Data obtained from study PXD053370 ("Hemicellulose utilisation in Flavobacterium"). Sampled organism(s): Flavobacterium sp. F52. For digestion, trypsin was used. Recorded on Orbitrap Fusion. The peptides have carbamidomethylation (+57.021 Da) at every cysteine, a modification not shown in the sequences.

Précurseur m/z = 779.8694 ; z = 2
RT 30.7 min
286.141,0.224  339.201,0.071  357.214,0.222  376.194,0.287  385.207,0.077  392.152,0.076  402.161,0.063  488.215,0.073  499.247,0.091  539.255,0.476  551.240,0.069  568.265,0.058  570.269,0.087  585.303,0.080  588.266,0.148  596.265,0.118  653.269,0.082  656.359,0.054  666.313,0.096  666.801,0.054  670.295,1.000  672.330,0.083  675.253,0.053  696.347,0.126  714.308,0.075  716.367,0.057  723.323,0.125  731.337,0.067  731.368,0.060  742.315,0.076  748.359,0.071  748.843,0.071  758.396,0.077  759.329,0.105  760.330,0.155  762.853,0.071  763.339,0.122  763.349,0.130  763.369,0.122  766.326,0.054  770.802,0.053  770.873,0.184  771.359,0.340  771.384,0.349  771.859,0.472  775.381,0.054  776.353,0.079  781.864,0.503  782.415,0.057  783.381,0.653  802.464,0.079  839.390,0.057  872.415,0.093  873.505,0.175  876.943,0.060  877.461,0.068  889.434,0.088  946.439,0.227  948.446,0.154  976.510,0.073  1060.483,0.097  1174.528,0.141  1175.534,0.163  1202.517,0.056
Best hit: IDGVNNYIMYSNR [high, 99%]
Calculated monoisotopic mass: 1557.7246 Da | Mass error: -0.2 ppm | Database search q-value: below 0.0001 | Observed mass: 1557.724 Da
Fragment assignments:
286.141 b3+
357.214 a4+
376.194 y3+
385.207 b4+
392.152 internal NNY
499.247 b5+
539.255 y4+
596.265 b6-NH3+
653.269 y5-NH3+
670.295 y5+
723.323 y12++
748.359 a7+
759.329 b7-NH3+
771.359 parent-NH3++
771.859 parent-NH3++ isotope
776.353 b7+
783.381 y6+
872.415 b8-NH3+
889.434 b8+
946.439 y7+
1060.483 y8+
1174.528 y9+
1175.534 y9+ isotope